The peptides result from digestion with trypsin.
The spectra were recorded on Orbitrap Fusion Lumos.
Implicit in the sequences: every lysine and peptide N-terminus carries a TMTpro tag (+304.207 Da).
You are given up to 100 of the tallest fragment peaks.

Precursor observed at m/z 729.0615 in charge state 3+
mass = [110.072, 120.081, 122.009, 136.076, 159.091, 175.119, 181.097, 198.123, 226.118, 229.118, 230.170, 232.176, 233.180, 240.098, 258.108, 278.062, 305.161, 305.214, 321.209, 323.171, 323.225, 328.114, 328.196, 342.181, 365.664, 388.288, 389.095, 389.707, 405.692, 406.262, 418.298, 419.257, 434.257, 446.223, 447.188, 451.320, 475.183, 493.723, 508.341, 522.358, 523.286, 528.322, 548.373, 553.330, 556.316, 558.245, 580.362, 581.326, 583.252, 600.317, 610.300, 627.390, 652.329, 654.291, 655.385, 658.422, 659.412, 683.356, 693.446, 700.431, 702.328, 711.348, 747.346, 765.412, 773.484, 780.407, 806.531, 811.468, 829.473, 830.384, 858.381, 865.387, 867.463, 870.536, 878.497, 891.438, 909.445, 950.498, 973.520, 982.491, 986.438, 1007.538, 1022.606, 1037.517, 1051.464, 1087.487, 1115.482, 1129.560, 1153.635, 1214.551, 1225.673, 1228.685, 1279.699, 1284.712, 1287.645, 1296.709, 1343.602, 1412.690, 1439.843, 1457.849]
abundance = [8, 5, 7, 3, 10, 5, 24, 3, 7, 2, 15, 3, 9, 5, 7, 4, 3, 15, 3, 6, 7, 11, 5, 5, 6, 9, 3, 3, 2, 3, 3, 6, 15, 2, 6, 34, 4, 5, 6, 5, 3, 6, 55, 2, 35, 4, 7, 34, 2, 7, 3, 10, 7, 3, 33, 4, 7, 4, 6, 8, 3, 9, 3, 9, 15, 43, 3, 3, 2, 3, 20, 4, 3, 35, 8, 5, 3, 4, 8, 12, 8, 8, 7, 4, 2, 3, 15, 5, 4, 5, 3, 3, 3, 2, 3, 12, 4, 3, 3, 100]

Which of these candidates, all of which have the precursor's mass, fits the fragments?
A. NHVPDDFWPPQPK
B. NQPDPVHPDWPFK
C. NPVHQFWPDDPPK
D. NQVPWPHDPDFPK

A

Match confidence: confident, 99%
Peak labels:
110.072 immonium H
120.081 immonium F
159.091 immonium W
305.214 tag ion
323.171 internal PPQ
328.114 internal PDD
328.196 b3^2
419.257 b1
451.320 y1
475.183 internal PDDF
528.322 a2
548.373 y2
556.316 b2
627.390 a3
655.385 b3
658.422 y3-H2O
773.484 y4
867.463 b5
870.536 y5
982.491 b6
1129.560 b7
1412.690 b9